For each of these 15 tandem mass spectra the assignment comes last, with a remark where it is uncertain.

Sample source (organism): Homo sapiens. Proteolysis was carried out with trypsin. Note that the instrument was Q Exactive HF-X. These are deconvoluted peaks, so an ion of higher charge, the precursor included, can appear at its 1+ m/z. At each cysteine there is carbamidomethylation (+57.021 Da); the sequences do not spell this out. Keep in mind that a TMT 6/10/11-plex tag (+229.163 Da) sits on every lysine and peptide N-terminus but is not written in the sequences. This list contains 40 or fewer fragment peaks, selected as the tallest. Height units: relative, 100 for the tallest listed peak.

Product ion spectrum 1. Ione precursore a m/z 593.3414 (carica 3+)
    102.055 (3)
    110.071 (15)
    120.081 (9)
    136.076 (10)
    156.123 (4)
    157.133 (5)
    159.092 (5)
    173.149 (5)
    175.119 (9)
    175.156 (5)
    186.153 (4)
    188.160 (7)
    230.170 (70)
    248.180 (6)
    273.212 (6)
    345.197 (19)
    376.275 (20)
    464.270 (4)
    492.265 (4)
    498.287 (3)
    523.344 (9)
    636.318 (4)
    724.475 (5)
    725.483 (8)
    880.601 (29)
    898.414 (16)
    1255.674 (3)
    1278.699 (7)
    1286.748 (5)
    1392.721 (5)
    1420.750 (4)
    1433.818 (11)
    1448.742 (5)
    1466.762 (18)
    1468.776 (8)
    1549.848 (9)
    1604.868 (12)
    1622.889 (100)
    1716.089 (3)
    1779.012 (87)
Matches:
* DFGSFDKFK (confident)
Calculated mass: 1777.0019 Da
Mass error: +0.3 ppm
From protein: Superoxide dismutase [Mn], mitochondrial (SOD2, P04179)
Residues whose order the peaks leave open: G3-S4, F5-D6
Explained peaks: y1 (376.275) | y2 (523.344) | y3 (880.601) | y7 (1286.748) | y8 (1433.818) | b1 (345.197) | b2 (492.265) | b4 (636.318) | b6 (898.414) | b7 (1255.674) | a2 (464.270) | Imm-F (120.081) | whole tag (230.170)

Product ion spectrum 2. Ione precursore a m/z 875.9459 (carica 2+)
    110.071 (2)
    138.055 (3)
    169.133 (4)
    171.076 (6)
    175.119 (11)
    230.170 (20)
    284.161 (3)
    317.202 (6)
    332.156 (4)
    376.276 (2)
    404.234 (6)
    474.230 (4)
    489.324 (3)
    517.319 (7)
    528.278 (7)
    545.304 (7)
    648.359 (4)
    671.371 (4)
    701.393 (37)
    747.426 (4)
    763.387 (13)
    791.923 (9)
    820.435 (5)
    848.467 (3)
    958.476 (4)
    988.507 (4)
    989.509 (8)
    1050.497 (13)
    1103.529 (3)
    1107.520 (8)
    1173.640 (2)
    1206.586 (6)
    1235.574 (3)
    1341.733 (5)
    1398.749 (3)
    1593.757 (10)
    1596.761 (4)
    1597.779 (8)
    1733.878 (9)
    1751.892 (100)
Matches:
* SSLMDTADGVPVSSR (confident)
Calculated mass: 1749.8770 Da
Mass error: +0.1 ppm
From protein: Disco-interacting protein 2 homolog B (DIP2B, Q9P265)
Residues whose order the peaks leave open: T6-D8, P11-S14
Explained peaks: y1 (175.119) | y5 (545.304) | y7 (701.393) | y10 (988.507) | y11 (1103.529) | b1 (317.202) | b2 (404.234) | b3 (517.319) | b4 (648.359) | b5 (763.387) | b8 (1050.497) | b9 (1107.520) | b10 (1206.586) | y3-17 (332.156) | y5-17 (528.278) | a3 (489.324) | internal PVS (284.161) | whole tag (230.170)

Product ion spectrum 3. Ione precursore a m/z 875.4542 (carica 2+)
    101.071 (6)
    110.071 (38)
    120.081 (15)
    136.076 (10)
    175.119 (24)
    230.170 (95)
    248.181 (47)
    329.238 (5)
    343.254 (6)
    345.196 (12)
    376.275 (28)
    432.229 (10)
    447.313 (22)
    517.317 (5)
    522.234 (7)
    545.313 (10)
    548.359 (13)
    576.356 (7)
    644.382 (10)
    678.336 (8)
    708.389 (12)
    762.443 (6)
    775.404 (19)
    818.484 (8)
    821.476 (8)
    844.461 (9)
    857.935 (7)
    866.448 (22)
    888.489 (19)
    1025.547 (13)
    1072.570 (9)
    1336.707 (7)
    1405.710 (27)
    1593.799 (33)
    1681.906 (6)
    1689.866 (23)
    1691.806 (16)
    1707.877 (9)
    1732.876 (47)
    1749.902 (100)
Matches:
* DSIVAELDREMSR (confident)
Calculated mass: 1748.8930 Da
Mass error: +0.5 ppm
From protein: Coatomer subunit epsilon (COPE, O14579)
Residues whose order the peaks leave open: A5-E6, L7-D8, E10-S12
Explained peaks: y1 (175.119) | y4 (522.234) | y5 (678.336) | y12 (1405.710) | b1 (345.196) | b2 (432.229) | b3 (545.313) | b4 (644.382) | b6 (844.461) | b8 (1072.570) | a3 (517.317) | precursor-18^2+ (866.448) | precursor (1749.902) | whole tag (230.170)

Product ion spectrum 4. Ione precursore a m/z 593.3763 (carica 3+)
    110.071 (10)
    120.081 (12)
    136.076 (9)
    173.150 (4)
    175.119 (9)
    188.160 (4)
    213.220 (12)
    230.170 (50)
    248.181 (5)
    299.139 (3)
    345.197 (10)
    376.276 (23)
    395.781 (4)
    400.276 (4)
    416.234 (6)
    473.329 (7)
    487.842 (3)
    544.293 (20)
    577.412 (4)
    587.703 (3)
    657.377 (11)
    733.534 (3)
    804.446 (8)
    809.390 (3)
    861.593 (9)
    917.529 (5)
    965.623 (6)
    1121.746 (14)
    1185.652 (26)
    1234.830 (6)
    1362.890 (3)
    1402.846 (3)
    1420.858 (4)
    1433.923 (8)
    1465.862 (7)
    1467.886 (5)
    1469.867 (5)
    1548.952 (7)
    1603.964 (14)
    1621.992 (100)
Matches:
* DAQIFIQKK (possible)
* DAQLFIQKK (possible)
The sequence fits with Ile and with Leu.
Explained peaks (top candidate): y1 (376.276) | y2 (733.534) | y3 (861.593) | y4^2+ (487.842) | y5 (1121.746) | y6 (1234.830) | y7 (1362.890) | y8 (1433.923) | b1 (345.197) | b2 (416.234) | b3 (544.293) | b4 (657.377) | b5 (804.446) | b6 (917.529) | b8 (1402.846) | precursor-17^3+ (587.703) | Imm-F (120.081) | whole tag (230.170)

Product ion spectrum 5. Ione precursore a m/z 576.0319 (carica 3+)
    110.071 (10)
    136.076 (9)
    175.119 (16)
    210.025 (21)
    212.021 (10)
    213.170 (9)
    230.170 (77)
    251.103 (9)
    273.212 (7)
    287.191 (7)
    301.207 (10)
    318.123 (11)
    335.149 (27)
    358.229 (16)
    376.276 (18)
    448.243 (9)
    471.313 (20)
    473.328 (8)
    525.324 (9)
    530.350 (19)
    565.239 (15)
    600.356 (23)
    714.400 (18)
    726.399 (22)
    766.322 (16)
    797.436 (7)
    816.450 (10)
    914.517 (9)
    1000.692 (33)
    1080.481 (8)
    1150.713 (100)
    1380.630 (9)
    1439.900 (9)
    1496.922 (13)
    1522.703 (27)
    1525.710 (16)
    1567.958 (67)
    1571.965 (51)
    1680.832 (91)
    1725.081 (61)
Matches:
* GPQVDIKGPK (probable)
Calculated mass: 1725.0757 Da
Mass error: -1.1 ppm
From protein: Protein AHNAK2 (AHNAK2, Q8IVF2)
Residues whose order the peaks leave open: P2-D5, I6-K7
Explained peaks: y1 (376.276) | y2 (473.328) | y3 (530.350) | y5 (1000.692) | y9 (1439.900) | b1 (287.191) | b5 (726.399) | whole tag (230.170)

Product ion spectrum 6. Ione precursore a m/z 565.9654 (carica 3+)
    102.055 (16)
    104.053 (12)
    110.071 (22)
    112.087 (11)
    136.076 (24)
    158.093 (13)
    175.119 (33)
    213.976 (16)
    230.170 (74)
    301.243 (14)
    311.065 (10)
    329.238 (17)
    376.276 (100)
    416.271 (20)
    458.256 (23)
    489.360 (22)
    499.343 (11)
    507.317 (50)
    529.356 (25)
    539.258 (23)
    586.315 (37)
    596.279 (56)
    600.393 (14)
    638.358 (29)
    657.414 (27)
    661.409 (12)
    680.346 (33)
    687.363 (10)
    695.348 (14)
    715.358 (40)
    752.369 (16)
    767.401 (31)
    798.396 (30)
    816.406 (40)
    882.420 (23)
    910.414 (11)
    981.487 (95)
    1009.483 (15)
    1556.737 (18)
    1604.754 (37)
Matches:
* NGGQETIEMMK (confident)
Calculated mass: 1694.8737 Da
Mass error: +0.4 ppm
From protein: Desmocollin-3 (DSC3, Q14574)
Residues whose order the peaks leave open: N1-G3
Explained peaks: y1 (376.276) | y2 (507.317) | y3 (638.358) | y4 (767.401) | b3 (458.256) | b4 (586.315) | b5 (715.358) | b6 (816.406) | b6-18 (798.396) | a5 (687.363) | Imm-E (102.055) | Imm-M (104.053) | whole tag (230.170)

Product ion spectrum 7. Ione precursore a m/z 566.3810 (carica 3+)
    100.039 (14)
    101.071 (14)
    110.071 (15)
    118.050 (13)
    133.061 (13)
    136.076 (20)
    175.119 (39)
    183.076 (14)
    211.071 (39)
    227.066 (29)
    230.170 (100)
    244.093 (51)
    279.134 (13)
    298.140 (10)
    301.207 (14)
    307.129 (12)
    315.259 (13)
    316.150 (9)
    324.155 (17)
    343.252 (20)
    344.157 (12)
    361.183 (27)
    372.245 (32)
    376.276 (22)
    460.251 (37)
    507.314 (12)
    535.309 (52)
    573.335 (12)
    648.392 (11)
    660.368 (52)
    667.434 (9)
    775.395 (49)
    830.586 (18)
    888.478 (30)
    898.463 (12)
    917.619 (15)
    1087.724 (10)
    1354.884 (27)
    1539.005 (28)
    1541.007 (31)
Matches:
* IGPLGLSPKK (probable)
Calculated mass: 1696.1220 Da
Mass error: -0.5 ppm
From protein: Large ribosomal subunit protein uL11 (RPL12, P30050)
Residues whose order the peaks leave open: G2-L4, P8-K9
Explained peaks: y1 (376.276) | y3 (830.586) | y4 (917.619) | y6 (1087.724) | y9 (1354.884) | b1 (343.252) | b5 (667.434) | a1 (315.259) | whole tag (230.170)

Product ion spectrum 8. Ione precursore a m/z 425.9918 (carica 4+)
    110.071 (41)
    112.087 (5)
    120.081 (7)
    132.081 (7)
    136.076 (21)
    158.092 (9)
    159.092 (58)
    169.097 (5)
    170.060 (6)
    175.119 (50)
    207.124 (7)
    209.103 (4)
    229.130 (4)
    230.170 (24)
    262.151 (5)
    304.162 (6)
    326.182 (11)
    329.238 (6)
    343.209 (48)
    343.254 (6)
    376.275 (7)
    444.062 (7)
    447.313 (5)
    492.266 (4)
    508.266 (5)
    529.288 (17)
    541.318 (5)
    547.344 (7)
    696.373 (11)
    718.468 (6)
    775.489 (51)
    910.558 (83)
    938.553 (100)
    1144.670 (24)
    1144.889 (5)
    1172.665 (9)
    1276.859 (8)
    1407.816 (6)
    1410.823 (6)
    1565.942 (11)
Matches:
* MKGYPHWPAR (confident)
Calculated mass: 1699.9386 Da
Mass error: -0.3 ppm
Residues whose order the peaks leave open: M1-K2, P5-H6, P8-A9
Explained peaks: y1 (175.119) | y3 (343.209) | y4 (529.288) | b2 (718.468) | b3 (775.489) | b4 (938.553) | b6 (1172.665) | y1-17 (158.092) | y2-17 (229.130) | y3-17 (326.182) | a4 (910.558) | a6 (1144.670) | internal PA (169.097) | Imm-H (110.071) | Imm-R-17 (112.087) | Imm-Y (136.076) | Imm-W (159.092) | whole tag (230.170)

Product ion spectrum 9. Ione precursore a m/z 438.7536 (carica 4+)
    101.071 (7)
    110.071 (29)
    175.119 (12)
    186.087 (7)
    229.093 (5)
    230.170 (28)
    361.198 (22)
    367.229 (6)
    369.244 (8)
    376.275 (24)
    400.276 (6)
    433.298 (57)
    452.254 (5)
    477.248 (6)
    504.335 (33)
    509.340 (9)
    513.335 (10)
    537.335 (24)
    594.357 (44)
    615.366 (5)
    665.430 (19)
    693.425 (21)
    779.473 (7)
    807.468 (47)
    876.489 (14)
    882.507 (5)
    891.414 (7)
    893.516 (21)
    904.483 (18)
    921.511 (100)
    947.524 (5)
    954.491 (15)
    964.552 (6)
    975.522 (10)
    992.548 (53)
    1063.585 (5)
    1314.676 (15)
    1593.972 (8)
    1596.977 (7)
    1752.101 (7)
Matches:
* LGHGVNNAAGQAGK (confident)
Calculated mass: 1750.9844 Da
Mass error: +0.5 ppm
From protein: Isoform 2 of Suprabasin (SBSN, Q6UWP8-2)
Residues whose order the peaks leave open: L1-G2, G10-Q11
Explained peaks: y1 (376.275) | y2 (433.298) | y3 (504.335) | b2 (400.276) | b3 (537.335) | b4 (594.357) | b5 (693.425) | b6 (807.468) | b7 (921.511) | b8 (992.548) | b9 (1063.585) | y4-17 (615.366) | b7-17 (904.483) | b7-18^2+ (452.254) | b8-17 (975.522) | a3 (509.340) | a5 (665.430) | a6 (779.473) | a7 (893.516) | a8 (964.552) | internal NA (186.087) | internal NN (229.093) | Imm-Q (101.071) | Imm-H (110.071) | whole tag (230.170)

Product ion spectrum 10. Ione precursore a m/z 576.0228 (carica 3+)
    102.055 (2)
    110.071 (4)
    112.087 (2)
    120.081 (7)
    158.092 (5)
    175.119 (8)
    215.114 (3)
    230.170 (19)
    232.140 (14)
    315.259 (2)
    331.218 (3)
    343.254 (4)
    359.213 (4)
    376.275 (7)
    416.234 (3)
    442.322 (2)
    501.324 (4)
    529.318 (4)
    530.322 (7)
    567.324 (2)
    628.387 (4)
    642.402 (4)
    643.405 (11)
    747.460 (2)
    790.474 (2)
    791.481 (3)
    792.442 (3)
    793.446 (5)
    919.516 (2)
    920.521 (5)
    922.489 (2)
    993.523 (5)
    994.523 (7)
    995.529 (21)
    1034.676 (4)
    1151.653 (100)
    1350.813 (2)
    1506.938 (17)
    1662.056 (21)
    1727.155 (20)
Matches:
* LVADFM(ox)AKK (probable)
Calculated mass: 1725.0467 Da
Mass error: -0.1 ppm
Residues whose order the peaks leave open: A3-D4, F5-M6
Explained peaks: y1 (376.275) | b1 (343.254) | b2 (442.322) | b4 (628.387) | b6 (922.489) | b7 (993.523) | y5-64 (1034.676) | a1 (315.259) | Imm-F (120.081) | whole tag (230.170)

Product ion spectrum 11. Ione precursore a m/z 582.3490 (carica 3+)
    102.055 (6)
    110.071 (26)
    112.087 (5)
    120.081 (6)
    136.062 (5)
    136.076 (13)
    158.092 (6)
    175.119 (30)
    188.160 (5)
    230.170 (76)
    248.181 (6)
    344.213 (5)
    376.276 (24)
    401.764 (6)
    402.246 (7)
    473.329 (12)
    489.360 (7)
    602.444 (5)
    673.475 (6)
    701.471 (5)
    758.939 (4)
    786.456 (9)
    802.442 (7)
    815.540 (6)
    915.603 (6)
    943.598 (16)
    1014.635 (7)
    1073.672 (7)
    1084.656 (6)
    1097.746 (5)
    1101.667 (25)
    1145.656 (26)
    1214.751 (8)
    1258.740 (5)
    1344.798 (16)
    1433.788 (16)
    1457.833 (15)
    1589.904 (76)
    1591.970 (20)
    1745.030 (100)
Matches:
* NKLEASIENLR (confident)
Calculated mass: 1744.0249 Da
Mass error: +0.2 ppm
From protein: Ras GTPase-activating-like protein IQGAP2 (IQGAP2, Q13576)
Residues whose order the peaks leave open: L3-E4
Explained peaks: y1 (175.119) | y3 (402.246) | y7 (802.442) | b1 (344.213) | b2 (701.471) | b4 (943.598) | b5 (1014.635) | b6 (1101.667) | b7 (1214.751) | b9 (1457.833) | y1-17 (158.092) | a2 (673.475) | a4 (915.603) | a6 (1073.672) | precursor (1745.030) | Imm-E (102.055) | Imm-R-17 (112.087) | whole tag (230.170)

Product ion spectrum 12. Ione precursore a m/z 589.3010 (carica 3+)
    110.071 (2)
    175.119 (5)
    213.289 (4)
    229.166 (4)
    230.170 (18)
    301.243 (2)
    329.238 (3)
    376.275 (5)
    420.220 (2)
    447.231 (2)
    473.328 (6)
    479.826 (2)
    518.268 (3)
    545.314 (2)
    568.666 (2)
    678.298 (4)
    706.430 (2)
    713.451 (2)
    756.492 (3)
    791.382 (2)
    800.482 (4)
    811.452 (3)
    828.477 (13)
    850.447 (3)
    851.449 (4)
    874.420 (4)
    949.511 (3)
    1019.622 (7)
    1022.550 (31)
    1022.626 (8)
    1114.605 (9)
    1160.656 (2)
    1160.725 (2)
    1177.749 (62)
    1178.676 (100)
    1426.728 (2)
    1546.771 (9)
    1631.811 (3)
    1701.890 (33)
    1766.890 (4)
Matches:
* IVRDDM(ox)LCAGNTR (probable)
Calculated mass: 1764.8814 Da
Mass error: -0.1 ppm
Residues whose order the peaks leave open: I1-D4, G10-T12
Explained peaks: y1 (175.119) | y4 (447.231) | y5 (518.268) | y6 (678.298) | y7 (791.382) | b4 (713.451) | b5 (828.477) | y8-64 (874.420) | b5-17 (811.452) | b11-64 (1426.728) | a5 (800.482) | whole tag (230.170)

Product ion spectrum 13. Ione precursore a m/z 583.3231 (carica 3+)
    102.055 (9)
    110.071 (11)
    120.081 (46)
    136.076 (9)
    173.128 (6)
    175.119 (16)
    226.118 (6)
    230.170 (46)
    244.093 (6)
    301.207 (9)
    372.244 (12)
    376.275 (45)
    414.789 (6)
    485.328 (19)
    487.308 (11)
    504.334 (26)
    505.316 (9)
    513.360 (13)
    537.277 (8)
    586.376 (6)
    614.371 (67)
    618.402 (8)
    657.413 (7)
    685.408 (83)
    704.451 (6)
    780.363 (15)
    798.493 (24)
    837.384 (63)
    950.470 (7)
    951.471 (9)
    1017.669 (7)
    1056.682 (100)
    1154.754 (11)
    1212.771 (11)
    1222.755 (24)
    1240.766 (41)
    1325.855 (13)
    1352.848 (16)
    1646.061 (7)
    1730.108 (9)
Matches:
* AALEALLGGGEQAYR (confident)
Calculated mass: 1746.9467 Da
Mass error: +0.4 ppm
From protein: Protein FAM83F (FAM83F, Q8NEG4)
Residues whose order the peaks leave open: G9-E11, Q12-Y14
Explained peaks: y1 (175.119) | y4 (537.277) | y7 (780.363) | y8 (837.384) | y9 (950.470) | b1 (301.207) | b2 (372.244) | b3 (485.328) | b4 (614.371) | b5 (685.408) | b6 (798.493) | a4 (586.376) | a5 (657.413) | internal GGE (244.093) | Imm-E (102.055) | Imm-Y (136.076) | whole tag (230.170)

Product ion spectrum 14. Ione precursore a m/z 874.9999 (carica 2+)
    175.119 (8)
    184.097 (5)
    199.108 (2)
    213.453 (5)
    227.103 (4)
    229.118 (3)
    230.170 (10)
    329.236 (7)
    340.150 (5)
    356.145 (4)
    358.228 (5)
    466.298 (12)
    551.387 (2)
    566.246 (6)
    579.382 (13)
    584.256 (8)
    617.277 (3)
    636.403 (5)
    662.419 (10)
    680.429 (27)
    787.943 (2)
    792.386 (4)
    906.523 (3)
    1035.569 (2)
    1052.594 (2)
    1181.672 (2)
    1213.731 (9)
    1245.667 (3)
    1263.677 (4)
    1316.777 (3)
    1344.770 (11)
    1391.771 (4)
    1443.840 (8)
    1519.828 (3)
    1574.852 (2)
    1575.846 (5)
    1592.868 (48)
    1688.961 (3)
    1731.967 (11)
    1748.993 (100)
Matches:
* QLKEQQMVMR (probable)
Calculated mass: 1747.9843 Da
Mass error: +0.6 ppm
Residues whose order the peaks leave open: L2-E4
Explained peaks: y1 (175.119) | y6 (792.386) | y9 (1391.771) | b1 (358.228) | b6 (1213.731) | b7 (1344.770) | b8 (1443.840) | b9^2+ (787.943) | a7 (1316.777) | precursor (1748.993) | whole tag (230.170)

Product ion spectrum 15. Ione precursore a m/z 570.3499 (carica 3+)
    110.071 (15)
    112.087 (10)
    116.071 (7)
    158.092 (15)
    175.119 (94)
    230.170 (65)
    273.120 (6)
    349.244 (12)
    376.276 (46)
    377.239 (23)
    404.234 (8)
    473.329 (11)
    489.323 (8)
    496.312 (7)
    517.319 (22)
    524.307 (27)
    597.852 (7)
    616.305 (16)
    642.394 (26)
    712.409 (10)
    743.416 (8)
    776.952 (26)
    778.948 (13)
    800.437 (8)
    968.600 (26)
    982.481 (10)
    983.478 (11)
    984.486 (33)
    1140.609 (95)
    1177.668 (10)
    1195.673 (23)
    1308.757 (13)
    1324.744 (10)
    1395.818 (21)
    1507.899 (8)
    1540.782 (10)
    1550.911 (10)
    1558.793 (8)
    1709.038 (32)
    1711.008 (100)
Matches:
* YQKSTELLIR (likely)
Explained peaks: y1 (175.119) | b6 (1195.673) | b7 (1308.757) | y1-17 (158.092) | b6-18 (1177.668) | precursor (1709.038) | Imm-R-17 (112.087) | whole tag (230.170)